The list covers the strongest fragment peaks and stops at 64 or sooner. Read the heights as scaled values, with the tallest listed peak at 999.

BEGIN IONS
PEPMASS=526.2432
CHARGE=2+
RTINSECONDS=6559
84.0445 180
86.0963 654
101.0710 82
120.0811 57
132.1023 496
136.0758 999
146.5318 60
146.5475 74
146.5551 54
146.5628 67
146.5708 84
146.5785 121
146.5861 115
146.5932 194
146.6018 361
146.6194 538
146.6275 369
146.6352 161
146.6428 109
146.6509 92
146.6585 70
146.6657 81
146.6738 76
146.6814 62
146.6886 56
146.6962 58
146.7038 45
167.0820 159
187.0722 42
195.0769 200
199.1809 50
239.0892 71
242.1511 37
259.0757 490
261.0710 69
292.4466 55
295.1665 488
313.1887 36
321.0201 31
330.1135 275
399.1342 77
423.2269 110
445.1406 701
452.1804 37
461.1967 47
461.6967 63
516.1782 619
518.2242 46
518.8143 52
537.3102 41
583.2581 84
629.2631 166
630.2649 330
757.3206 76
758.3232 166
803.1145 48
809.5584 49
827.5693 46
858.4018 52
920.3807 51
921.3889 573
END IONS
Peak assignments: 84.0445 a1; 86.0963 imm(L/I); 101.0710 imm(Q); 132.1023 y1; 136.0758 imm(Y); 187.0722 AD internal; 195.0769 b2-CH4SO; 242.1511 LQ internal; 259.0757 b2; 295.1665 y2; 313.1887 ALQ internal; 330.1135 b3; 423.2269 y3; 445.1406 b4; 452.1804 b5-CH4SO; 516.1782 b5; 629.2631 b6; 757.3206 b7; 920.3807 b8
Rank 1: (-17.03)-QM(+15.99)ADALQYL
Confidence: 0.99
Modifications: cyclisation to pyroglutamate on the N-terminus and oxidation on M2 | Monoisotopic mass: 1050.4692 Da | Mass error: +2.5 ppm | Intensity explained: 53% | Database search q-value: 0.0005 | Residues the ladder does not order: Q1-M2

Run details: In terms of species, the sample is from Homo sapiens. Experimental condition: run type: fraction series; strain: SK-N-MC expressing HLA-A*02:01; material: cells; health: Ewing sarcoma; treatment: untreated; extract: HLA class I peptides (bb7.2 immunoprecipitation); fraction: 8. No protease digestion was performed before the peptides were measured. Run on Orbitrap Fusion.